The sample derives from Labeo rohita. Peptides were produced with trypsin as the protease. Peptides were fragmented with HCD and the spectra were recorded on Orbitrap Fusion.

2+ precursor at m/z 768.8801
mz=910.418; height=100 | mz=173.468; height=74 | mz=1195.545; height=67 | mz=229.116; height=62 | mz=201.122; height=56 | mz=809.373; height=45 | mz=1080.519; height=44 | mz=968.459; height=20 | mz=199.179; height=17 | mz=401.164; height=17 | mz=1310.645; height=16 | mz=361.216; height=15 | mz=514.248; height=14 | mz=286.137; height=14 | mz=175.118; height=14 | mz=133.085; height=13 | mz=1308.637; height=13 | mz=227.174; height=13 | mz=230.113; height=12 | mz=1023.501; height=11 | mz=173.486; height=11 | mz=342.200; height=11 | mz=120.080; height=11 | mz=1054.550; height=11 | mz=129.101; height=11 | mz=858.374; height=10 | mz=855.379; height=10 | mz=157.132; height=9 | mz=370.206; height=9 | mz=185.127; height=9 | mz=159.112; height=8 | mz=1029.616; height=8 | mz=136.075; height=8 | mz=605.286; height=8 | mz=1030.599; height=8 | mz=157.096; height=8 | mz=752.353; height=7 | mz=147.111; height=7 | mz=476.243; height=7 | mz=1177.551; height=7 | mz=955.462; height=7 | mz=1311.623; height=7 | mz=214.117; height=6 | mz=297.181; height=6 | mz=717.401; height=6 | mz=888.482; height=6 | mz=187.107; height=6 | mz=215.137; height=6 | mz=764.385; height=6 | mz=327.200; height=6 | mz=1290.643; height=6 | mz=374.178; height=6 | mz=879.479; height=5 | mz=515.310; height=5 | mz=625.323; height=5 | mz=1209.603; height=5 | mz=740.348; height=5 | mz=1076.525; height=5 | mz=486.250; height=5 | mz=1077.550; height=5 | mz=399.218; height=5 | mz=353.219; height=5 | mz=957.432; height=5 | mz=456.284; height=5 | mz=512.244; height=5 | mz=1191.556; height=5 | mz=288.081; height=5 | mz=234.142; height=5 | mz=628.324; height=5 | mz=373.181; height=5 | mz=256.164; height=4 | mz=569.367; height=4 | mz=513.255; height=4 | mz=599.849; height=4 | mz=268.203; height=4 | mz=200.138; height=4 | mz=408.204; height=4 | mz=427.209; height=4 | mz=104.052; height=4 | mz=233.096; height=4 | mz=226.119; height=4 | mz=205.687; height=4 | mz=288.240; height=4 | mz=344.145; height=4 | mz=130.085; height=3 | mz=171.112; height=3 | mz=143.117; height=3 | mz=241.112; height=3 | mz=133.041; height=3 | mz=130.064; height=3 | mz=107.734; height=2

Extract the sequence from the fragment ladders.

For the precursor at m/z 768.8801 in charge state 2+, the neutral mass is 1535.746 Da.

y series, C-terminal end first, starting from the mass of water plus a proton (19.018):
y1 175.118: +156.100 = R
y(n) 361.216: +186.098 = a gap consistent with W, or S + V
y(n) 476.243: +115.027 = D
y(n) 605.286: +129.043 = E
y(n) 752.353: +147.067 = F
y(n) 809.373: +57.020 = G
y(n) 910.418: +101.045 = T
y(n) 1023.501: +113.083 = L/I
y(n) 1080.519: +57.018 = G
y(n) 1195.545: +115.026 = D
y(n) 1308.637: +113.092 = L/I
What is left from the last y ion to MH+: 228.12 = a gap consistent with D + L/I, or E + V

Starting from a proton (1.007), the b series reads from the N-terminus:
b2 229.116: +228.109 = a gap consistent with D + L/I, or E + V, or M + P
b3 342.200: +113.084 = L/I
b5 514.248: +172.048 = a gap consistent with D + G

Reading, N- to C-terminus: <gap 228.109>LDGLTGFED<gap 186.098>R (unresolved stretches are given as masses). L stands for leucine or isoleucine, which have the same mass.

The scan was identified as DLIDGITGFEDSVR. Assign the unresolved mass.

228.109 = DL (calculated 228.111)
186.098 = SV (calculated 186.100)
The peptide's calculated mass is 1535.747 Da.

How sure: 0.99
Fragment assignments: 175.118 is y1 | 361.216 is y3 | 476.243 is y4 | 605.286 is y5 | 752.353 is y6 | 809.373 is y7 | 910.418 is y8 | 1023.501 is y9 | 1080.519 is y10 | 1195.545 is y11 | 1308.637 is y12 | 229.116 is b2 | 342.200 is b3 | 514.248 is b5 | 1177.551 is y11-H2O | 201.122 is a2 | 486.250 is a5 | 143.117 is int. GI-CO | 159.112 is int. SV-CO | 171.112 is int. GI | 187.107 is int. SV | 199.179 is int. LI-CO | 215.137 is int. IT | 227.174 is int. LI | 286.137 is int. IDG | 399.218 is int. LIDG | 120.080 is immonium F